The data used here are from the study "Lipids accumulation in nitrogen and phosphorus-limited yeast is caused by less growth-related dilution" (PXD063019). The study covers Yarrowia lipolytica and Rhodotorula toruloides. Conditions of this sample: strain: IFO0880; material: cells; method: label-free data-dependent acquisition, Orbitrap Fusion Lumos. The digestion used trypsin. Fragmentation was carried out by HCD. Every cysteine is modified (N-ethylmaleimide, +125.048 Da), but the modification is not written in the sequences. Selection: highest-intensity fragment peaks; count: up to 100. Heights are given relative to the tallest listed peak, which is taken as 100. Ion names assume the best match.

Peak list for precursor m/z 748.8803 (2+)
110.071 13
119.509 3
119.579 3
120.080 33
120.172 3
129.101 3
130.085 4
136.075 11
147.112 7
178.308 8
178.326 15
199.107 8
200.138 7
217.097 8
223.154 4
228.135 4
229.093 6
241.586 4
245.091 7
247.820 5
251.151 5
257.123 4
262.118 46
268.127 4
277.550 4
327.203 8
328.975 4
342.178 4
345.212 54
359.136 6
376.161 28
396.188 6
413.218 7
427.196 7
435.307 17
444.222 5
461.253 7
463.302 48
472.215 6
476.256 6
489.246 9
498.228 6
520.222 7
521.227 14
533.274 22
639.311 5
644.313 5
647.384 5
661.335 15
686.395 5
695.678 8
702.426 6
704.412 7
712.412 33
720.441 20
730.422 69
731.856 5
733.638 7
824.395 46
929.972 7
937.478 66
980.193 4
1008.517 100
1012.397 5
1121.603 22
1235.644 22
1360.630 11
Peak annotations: 120.080 [F immonium] | 129.101 [y1-H2O] | 130.085 [y1-NH3] | 136.075 [Y immonium] | 147.112 [y1] | 199.107 [internal PT] | 200.138 [internal NL-CO] | 228.135 [internal NL] | 229.093 [internal NN] | 245.091 [b2-NH3] | 262.118 [b2] | 327.203 [y3-H2O] | 342.178 [internal NNL] | 345.212 [y3] | 359.136 [b3-NH3] | 376.161 [b3] | 461.253 [a4] | 472.215 [b4-NH3] | 476.256 [y4] | 489.246 [b4] | 533.274 [y5] | 661.335 [y6] | 824.395 [y7] | 937.478 [y8] | 1008.517 [y9] | 1121.603 [y10] | 1235.644 [y11]
Peptide matches:
1. FNNLALYQGMPTK [0.99]
Modified residues: none | Theoretical neutral mass: 1495.7493 Da | Explained intensity: 58% | Cleavages seen: 10 of 12 | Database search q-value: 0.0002 | Precursor neutral mass: 1495.746 Da | Stretches of unproven order: F1-N2, P11-T12